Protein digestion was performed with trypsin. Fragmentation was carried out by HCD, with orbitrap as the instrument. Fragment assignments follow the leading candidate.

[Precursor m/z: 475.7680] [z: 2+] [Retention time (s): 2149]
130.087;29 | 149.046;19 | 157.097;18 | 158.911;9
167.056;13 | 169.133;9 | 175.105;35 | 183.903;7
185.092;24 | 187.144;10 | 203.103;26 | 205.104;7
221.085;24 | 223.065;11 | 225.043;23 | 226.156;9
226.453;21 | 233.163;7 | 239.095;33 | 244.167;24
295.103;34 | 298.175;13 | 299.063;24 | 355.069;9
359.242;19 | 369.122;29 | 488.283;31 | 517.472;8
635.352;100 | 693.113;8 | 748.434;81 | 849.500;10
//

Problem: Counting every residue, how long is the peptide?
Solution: 8 residues long.

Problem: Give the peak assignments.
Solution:
635.352	y5
748.434	y6
175.105	a2
488.283	y4
203.103	b2
185.092	b2-18
359.242	y3
298.175	b3-18

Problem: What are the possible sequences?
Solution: TTIFEAIR [99%]

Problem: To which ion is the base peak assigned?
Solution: The ion y5 accounts for m/z 635.352: the last 5 residues (FEAIR), charge 1+.

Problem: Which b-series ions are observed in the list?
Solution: b2.

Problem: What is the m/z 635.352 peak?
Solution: Assignment for m/z 635.352: y5, i.e. the last 5 residues (FEAIR), charge 1+.